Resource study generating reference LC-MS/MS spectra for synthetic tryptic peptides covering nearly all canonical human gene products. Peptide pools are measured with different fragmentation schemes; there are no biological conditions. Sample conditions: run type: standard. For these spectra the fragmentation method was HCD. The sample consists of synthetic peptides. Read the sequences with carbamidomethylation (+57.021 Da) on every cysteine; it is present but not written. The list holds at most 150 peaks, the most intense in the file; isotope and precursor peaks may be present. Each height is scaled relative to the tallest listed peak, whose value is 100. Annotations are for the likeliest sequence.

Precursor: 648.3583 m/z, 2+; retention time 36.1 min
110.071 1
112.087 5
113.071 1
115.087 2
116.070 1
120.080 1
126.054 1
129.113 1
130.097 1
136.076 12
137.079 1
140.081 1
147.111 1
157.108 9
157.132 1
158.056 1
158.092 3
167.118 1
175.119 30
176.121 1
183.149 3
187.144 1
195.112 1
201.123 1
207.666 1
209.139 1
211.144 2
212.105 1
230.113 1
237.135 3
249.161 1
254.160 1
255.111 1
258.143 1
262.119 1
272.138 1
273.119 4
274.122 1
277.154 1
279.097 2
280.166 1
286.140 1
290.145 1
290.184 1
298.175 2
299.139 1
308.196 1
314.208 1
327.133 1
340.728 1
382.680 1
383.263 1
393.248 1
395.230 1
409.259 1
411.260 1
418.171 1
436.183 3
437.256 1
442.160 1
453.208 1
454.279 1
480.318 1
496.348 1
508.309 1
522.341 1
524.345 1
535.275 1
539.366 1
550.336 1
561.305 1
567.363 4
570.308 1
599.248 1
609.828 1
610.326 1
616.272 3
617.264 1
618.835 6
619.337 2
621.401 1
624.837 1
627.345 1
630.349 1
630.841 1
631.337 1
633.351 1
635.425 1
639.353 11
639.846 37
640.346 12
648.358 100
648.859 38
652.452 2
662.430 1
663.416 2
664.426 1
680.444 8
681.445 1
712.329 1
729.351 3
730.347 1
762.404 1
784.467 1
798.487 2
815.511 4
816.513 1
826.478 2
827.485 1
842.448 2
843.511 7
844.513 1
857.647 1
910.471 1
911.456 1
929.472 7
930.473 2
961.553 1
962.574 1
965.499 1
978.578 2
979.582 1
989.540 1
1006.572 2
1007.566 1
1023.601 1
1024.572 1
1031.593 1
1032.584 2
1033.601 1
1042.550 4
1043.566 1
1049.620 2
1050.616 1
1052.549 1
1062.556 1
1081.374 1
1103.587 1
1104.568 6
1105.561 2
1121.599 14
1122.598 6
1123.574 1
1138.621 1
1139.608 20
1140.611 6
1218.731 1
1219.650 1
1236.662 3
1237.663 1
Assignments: y1 +R at 175.119, y2 +D at 290.145, y3 +Y at 453.208, y4 +Y at 616.272, y5 +L at 729.351, y6 +L at 842.448, y7 +S at 929.472, y8 +L at 1042.550, y9 +P at 1139.608, y9^2 at 570.308, b2 +RP at 254.160, b4 +LS at 454.279, b5 +L at 567.363, b6 +L at 680.444, b6^2 at 340.728, b7 +Y at 843.511, b8 +Y at 1006.572, b9 +D at 1121.599, b9^2 at 561.305, y1-H2O at 157.108, y1-NH3 at 158.092, y2-H2O at 272.138, y2-NH3 at 273.119, y3-NH3 at 436.183, y4-NH3 at 599.248, y5-NH3 at 712.329, y7-H2O at 911.456, b2-NH3 at 237.135, b4-NH3 at 437.256, b5-NH3 at 550.336, b6-H2O at 662.430, b6-NH3 at 663.416, b7-NH3 at 826.478, b8-NH3 at 989.540, b9-H2O at 1103.587, b9-NH3 at 1104.568, a1 at 129.113, a5 at 539.366, a6 at 652.452, a7 at 815.511, a8 at 978.578, precursor-H2O^2 at 639.353, precursor-NH3^2 at 639.846, precursor^2 at 648.358, internal PL-CO at 183.149, internal LS at 201.123, internal PL at 211.144, internal LY-CO at 249.161, internal LY at 277.154, internal YD at 279.097, internal PLS-H2O at 280.166, internal PLS at 298.175, internal YY-CO at 299.139, internal LSL at 314.208, internal YY at 327.133, internal PLSL at 411.260, internal YYD at 442.160, internal PLSLL at 524.345, Imm-R-NH3 at 112.087, Imm-Y at 136.076, Imm-Y+i at 137.079, y1+i at 176.121, y2-NH3+i at 274.122, precursor-NH3^2+i at 640.346, precursor^2+i at 648.859, b6+i at 681.445, a7+i at 816.513, b7-NH3+i at 827.485, b7+i at 844.513, y7+i at 930.473, a8+i at 979.582, b9+i at 1122.598, y9+i at 1140.611
Match: RPLSLLYYDR
Probability: 99%
Modified residues: none; Calculated mass: 1294.7034 Da; Intensity explained: 86%; Bond coverage: 9 of 9; Observed mass: 1294.702 Da; Order taken from the database: none